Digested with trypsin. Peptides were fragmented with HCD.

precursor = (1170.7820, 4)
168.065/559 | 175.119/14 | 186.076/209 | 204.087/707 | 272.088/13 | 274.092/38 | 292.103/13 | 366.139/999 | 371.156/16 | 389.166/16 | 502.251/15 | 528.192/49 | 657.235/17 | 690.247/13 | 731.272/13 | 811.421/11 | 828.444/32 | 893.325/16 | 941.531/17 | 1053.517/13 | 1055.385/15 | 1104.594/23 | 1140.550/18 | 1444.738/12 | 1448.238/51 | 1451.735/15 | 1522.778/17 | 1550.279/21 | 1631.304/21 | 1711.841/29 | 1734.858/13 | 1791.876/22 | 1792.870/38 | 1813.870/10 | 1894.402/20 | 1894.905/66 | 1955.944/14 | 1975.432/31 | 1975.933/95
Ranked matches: {"SDSVILNVLYGPDAPTISPLNTSYR carrying about 1988 Da of N-glycan of unsettled composition": "strong"}
Observed mass: 4679.099 Da
Peak annotations:
168.065/559 = oxonium HexNAc-2H2O | 175.119/14 = y1 | 186.076/209 = oxonium HexNAc-H2O | 204.087/707 = oxonium HexNAc | 272.088/13 = b3-H2O | 274.092/38 = unassigned | 292.103/13 = unassigned | 366.139/999 = oxonium HexHexNAc | 371.156/16 = b4-H2O | 389.166/16 = b4 | 502.251/15 = b5 | 528.192/49 = oxonium Hex2HexNAc | 657.235/17 = unassigned | 690.247/13 = unassigned | 731.272/13 = unassigned | 811.421/11 = b8-NH3 | 828.444/32 = b8 | 893.325/16 = unassigned | 941.531/17 = b9 | 1053.517/13 = unassigned | 1055.385/15 = unassigned | 1104.594/23 = b10 | 1140.550/18 = unassigned | 1444.738/12 = b14 | 1448.238/51 = Y1^2+ | 1451.735/15 = unassigned | 1522.778/17 = unassigned | 1550.279/21 = unassigned | 1631.304/21 = unassigned | 1711.841/29 = Y4^2+ | 1734.858/13 = unassigned | 1791.876/22 = unassigned | 1792.870/38 = unassigned | 1813.870/10 = unassigned | 1894.402/20 = unassigned | 1894.905/66 = unassigned | 1955.944/14 = unassigned | 1975.432/31 = unassigned | 1975.933/95 = unassigned